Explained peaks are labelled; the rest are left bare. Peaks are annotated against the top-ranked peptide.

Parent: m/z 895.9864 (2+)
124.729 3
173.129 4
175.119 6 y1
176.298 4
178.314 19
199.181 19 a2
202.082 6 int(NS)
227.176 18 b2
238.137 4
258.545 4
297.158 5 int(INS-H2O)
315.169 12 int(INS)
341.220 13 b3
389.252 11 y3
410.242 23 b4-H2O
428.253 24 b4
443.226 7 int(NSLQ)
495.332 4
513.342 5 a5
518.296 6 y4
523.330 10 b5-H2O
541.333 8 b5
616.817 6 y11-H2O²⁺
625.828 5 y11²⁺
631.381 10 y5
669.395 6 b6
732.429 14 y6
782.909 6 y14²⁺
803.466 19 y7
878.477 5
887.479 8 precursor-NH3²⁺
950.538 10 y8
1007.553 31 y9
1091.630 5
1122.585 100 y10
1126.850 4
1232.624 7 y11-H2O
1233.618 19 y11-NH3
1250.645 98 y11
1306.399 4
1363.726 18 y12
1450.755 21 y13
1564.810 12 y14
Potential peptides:
1. LINSLQDGFATLETLR | almost certain, 99%
Modifications: none; Elemental formula: C79H131N21O26; Explained intensity: 90%; Protein: Actin cytoskeleton organization protein (FGENESH: predicted gene_7.191, A0A0K3CHD2); Position in protein: 669-684; Precursor neutral mass: 1789.958 Da; Residues whose order the peaks leave open: T14-L15

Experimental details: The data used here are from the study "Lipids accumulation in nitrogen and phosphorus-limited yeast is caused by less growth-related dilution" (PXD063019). Species listed for the study: Yarrowia lipolytica and Rhodotorula toruloides. Conditions of this sample: strain: IFO0880; material: cells; method: label-free data-dependent acquisition, Orbitrap Fusion Lumos. Digest: trypsin. The experiment used HCD for fragmentation.